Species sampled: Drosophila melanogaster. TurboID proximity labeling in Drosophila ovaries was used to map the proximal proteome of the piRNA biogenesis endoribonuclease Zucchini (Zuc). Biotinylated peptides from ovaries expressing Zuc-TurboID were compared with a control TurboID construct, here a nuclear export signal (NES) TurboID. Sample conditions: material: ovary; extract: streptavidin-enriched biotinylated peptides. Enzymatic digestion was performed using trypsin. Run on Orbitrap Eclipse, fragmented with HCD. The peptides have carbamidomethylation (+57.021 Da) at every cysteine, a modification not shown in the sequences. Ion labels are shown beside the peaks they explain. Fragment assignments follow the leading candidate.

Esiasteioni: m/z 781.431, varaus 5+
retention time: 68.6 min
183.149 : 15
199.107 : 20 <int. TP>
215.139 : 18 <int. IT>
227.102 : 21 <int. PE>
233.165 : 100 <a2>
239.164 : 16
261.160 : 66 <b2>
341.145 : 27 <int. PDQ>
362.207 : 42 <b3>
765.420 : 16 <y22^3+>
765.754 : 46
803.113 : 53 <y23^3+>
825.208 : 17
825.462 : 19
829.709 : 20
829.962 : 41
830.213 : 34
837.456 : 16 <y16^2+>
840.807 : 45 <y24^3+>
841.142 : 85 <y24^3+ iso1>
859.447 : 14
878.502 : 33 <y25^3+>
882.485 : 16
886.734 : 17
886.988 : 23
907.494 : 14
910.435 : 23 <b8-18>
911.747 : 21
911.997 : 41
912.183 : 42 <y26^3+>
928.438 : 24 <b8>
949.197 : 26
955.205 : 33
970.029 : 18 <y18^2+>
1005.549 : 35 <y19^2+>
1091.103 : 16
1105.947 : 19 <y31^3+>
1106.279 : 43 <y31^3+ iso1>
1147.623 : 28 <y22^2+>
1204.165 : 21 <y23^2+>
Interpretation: FITPEPDQLQTLIINAVAHKTGVRVLSTEPTADSIK
Conf.: highly likely, 90%
Formula: C174H288N46O55 | Intensity explained: 65% | Bond coverage: 12 of 35 | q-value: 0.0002 | Precursor neutral mass: 3902.119 Da | Order not shown by the fragments: F1-I2, P4-E5, P6-Q8, L9-Q10, N15-V17, H19-K20, T21-K36